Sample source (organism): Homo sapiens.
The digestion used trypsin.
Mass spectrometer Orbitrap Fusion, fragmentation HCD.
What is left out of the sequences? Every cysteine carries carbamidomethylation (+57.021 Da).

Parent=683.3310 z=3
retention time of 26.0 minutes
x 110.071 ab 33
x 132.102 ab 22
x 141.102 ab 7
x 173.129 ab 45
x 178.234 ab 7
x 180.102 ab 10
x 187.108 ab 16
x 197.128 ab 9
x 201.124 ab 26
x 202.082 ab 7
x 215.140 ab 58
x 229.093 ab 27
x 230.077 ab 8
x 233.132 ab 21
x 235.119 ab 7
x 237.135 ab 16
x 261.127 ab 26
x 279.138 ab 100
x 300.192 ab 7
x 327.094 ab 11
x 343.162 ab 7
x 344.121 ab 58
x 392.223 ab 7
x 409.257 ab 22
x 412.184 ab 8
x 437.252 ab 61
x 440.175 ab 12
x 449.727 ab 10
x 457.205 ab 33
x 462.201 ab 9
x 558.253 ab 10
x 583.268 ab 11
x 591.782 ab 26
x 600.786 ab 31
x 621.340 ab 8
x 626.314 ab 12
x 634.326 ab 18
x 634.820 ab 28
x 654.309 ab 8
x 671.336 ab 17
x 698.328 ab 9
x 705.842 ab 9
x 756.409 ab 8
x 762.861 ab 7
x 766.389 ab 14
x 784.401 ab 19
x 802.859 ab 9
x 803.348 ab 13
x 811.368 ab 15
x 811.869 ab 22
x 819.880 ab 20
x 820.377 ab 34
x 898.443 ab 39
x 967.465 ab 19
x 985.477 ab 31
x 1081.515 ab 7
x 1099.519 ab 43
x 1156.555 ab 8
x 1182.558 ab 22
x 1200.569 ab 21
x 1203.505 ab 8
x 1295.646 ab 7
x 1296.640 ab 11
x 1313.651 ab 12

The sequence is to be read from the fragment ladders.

The precursor sits at m/z 683.3310 with charge 3+, so the neutral mass is 2046.971 Da.

We read the y series from the C-terminus, starting from water plus a proton (19.018):
y1 132.102: +113.084 = L/I
y2 279.138: +147.036 = M(+15.99)
y3 392.223: +113.085 = L/I
From: last y ion; to: whole peptide (MH+); difference: 1655.76 = a stretch of undetermined residues

b ions in order from the N-terminus, measured from a proton (1.007):
b2 201.124: +200.117 = a gap that could be L/I + S, or T + V
b3 300.192: +99.068 = V
b4 437.252: +137.060 = H
b6 621.340: +184.088 = a gap that could be P + S
b7 784.401: +163.061 = Y
b8 898.443: +114.042 = N
b9 985.477: +87.034 = S
b10 1099.519: +114.042 = N
b11 1200.569: +101.050 = T
b12 1313.651: +113.082 = L/I

Between the cleavages of b 1313.651 and y 392.223, by the precursor mass: 343.11 = a stretch of undetermined residues

Sequence with mass gaps: <200.117>VH<184.088>YNSNTL<343.11>LM(ox)L. Read L as L or I.

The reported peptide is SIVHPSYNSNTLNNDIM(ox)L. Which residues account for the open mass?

200.117 = SI (calculated 200.116)
184.088 = PS (calculated 184.085)
343.11 = NND (calculated 343.113)
Total: 2046.968 Da calculated, 2046.971 Da from the precursor.

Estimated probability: 0.99
Peak annotations: 110.071 -> immonium H | 132.102 -> y1 | 173.129 -> a2 | 201.124 -> b2 | 202.082 -> int(NS) | 215.140 -> y2-CH4SO | 229.093 -> int(NN) | 230.077 -> int(ND) | 235.119 -> int(HP) | 237.135 -> int(VH) | 261.127 -> y2-H2O | 279.138 -> y2 | 300.192 -> b3 | 343.162 -> int(NDI) | 344.121 -> int(NND) | 392.223 -> y3 | 409.257 -> a4 | 437.252 -> b4 | 449.727 -> b8(2+) | 457.205 -> int(LNND) | 462.201 -> int(PSYN) | 591.782 -> b11-H2O(2+) | 600.786 -> b11(2+) | 621.340 -> b6 | 671.336 -> y6-CH4SO | 705.842 -> b13-NH3(2+) | 756.409 -> a7 | 762.861 -> b14-NH3(2+) | 766.389 -> b7-H2O | 784.401 -> b7 | 819.880 -> b15-H2O(2+) | 820.377 -> b15-NH3(2+) | 898.443 -> b8 | 967.465 -> b9-H2O | 985.477 -> b9 | 1081.515 -> b10-H2O | 1099.519 -> b10 | 1182.558 -> b11-H2O | 1200.569 -> b11 | 1295.646 -> b12-H2O | 1296.640 -> b12-H2O isotope | 1313.651 -> b12